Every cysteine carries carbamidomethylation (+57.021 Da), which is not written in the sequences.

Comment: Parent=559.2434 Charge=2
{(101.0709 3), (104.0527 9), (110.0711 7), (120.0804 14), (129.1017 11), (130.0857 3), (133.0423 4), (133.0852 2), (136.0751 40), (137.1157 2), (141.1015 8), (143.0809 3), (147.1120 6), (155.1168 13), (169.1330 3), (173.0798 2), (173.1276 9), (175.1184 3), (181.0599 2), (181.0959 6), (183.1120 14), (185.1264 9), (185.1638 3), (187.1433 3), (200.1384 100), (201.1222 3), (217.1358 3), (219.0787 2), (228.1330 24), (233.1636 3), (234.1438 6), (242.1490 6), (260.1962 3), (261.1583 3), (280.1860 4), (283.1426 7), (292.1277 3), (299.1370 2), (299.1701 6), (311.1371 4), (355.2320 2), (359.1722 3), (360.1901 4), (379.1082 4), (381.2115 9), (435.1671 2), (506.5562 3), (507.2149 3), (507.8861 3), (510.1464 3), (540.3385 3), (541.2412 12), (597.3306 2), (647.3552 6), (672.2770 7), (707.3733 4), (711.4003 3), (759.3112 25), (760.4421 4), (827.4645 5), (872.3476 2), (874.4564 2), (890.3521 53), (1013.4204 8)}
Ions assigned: 147.11 (y1), 234.14 (y2), 381.21 (y3), 541.24 (y4), 672.28 (y5), 759.31 (y6), 890.35 (y7), 228.13 (b2), 359.17 (b3), 129.10 (y1-H2O), 130.09 (y1-NH3), 872.35 (y7-H2O), 200.14 (a2), 219.08 (int(MS)), 379.11 (int(SMC)), 510.15 (int(MSMC)), 104.05 (M immonium), 120.08 (F immonium), 133.04 (C(cam) immonium)
Assignment: NIMSMCFSK
Conf.: 99%
Formula: C46H76N12O14S3
Precursor error: -3.9 ppm
Explained intensity: 56%
Bond coverage: 7 of 8
Source protein: Protein Jumonji (JARID2, Q92833)
Residues: 831-839

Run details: The sample was taken from Homo sapiens. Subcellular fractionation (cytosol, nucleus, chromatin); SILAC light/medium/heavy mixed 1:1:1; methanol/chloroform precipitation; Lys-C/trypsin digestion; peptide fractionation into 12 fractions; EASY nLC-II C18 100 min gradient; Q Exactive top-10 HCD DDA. Enzymatic digestion was performed using trypsin. The experiment used HCD for fragmentation.